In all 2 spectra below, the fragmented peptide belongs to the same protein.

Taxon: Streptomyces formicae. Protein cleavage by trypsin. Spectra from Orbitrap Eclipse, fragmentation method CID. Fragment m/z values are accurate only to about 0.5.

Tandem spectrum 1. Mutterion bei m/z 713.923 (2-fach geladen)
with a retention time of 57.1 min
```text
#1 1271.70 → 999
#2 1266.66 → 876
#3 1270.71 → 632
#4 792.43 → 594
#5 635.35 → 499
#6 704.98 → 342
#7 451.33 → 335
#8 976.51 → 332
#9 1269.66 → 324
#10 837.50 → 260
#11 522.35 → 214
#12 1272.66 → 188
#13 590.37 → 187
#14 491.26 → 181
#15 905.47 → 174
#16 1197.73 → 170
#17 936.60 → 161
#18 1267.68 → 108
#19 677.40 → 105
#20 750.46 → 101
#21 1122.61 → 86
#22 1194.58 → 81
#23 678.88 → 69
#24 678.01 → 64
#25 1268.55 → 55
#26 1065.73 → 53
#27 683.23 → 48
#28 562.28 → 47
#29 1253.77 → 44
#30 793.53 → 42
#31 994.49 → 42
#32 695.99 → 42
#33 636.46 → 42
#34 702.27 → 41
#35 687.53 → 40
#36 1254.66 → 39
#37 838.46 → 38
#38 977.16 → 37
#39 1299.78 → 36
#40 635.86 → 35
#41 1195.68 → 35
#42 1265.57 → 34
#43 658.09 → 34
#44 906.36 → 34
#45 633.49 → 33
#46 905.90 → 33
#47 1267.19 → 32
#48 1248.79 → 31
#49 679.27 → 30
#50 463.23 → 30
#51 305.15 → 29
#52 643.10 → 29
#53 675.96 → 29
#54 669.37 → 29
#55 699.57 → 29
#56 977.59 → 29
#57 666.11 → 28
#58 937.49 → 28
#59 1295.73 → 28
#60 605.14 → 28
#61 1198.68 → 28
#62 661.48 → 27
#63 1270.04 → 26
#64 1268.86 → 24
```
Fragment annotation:
451.33 → y1 +K(+304.21)
522.35 → y2 +A
635.35 → y3 +L
750.46 → y4 +D
837.50 → y5 +S
936.60 → y6 +V
1065.73 → y7 +E
491.26 → b2 +(+304.21)-GE
590.37 → b3 +V
677.40 → b4 +S
792.43 → b5 +D
905.47 → b6 +L
976.51 → b7 +A
463.23 → a2
562.28 → a3
704.98 → p-H2O^2
793.53 → b5+i
838.46 → y5+i
937.49 → y6+i
Suggested sequence: (+304.21)-GEVSDLAK(+304.21), probability 0.99

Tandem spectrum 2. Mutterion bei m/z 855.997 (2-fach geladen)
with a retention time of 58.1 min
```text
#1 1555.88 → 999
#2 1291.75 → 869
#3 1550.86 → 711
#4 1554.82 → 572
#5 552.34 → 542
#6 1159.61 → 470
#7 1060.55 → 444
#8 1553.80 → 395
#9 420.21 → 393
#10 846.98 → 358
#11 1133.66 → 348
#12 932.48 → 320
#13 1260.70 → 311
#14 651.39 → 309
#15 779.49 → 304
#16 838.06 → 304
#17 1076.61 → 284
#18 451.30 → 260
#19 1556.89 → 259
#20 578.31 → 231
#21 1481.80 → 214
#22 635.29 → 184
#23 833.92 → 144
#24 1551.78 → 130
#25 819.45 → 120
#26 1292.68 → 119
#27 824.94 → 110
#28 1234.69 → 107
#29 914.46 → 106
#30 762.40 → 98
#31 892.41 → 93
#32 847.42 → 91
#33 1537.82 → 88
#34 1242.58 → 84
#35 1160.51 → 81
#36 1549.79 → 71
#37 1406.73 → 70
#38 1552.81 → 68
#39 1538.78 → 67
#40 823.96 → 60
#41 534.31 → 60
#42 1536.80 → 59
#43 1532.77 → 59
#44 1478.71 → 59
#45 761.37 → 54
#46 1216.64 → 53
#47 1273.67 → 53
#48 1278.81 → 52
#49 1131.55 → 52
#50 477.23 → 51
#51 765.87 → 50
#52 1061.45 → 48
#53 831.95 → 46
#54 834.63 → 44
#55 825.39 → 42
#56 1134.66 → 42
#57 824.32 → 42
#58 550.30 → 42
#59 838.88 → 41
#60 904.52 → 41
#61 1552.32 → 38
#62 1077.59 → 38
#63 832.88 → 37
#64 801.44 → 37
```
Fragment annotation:
451.30 → y1 +K(+304.21)
552.34 → y2 +T
651.39 → y3 +V
779.49 → y4 +Q
892.41 → y5 +L
1076.61 → y7 +PS
1133.66 → y8 +G
1234.69 → y9 +T
1291.75 → y10 +G
420.21 → b1 +(+304.21)-D
477.23 → b2 +G
578.31 → b3 +T
635.29 → b4 +G
819.45 → b6 +PS
932.48 → b7 +L
1060.55 → b8 +Q
1159.61 → b9 +V
1260.70 → b10 +T
534.31 → y2-H2O
761.37 → y4-H2O
762.40 → y4-NH3
1216.64 → y9-H2O
1273.67 → y10-H2O
801.44 → b6-H2O
914.46 → b7-H2O
1242.58 → b10-H2O
550.30 → a3
904.52 → a7
1131.55 → a9
846.98 → p-H2O^2
1061.45 → b8+i
1077.59 → y7+i
1134.66 → y8+i
1160.51 → b9+i
1292.68 → y10+i
Suggested sequence: (+304.21)-DGTGPSLQVTK(+304.21), probability 0.99

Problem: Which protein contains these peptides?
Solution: Large membrane protein (KY5_2145, A0A291Q6P5).

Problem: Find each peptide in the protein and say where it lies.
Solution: GEVSDLAK (132-139), DGTGPSLQVTK (161-171).

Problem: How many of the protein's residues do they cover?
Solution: Of 497 residues, they cover 19 (4%).